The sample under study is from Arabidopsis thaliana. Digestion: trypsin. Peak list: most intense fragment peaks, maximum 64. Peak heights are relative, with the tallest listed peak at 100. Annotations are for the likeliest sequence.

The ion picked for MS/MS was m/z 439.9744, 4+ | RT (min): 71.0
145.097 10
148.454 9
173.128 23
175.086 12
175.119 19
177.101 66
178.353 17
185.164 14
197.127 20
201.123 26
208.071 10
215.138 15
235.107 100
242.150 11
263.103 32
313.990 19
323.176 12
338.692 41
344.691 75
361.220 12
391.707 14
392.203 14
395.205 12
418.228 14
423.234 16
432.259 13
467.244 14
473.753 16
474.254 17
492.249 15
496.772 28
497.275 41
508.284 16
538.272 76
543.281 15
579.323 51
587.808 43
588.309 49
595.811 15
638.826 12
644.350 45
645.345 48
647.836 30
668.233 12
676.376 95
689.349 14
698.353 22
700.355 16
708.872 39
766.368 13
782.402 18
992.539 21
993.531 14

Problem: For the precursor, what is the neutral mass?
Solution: Neutral mass: 1755.868 Da; formula: (m/z − 1.00728) × 4.

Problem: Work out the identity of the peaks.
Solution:
ion	m/z
y1	175.119
a2	235.107
b2	263.103
y5++	323.176
y6++	391.707
y3	395.205
y8++	496.772
y4	508.284
y10-NH3++	595.811
y11-H2O++	638.826
y5	645.345
y11++	647.836
y12-H2O++	689.349
y12++	698.353
y6	782.402
y8	992.539

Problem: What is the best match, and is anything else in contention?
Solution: DFVTSNTPLHHLGYR
Confidence: almost certain
Runners-up: none close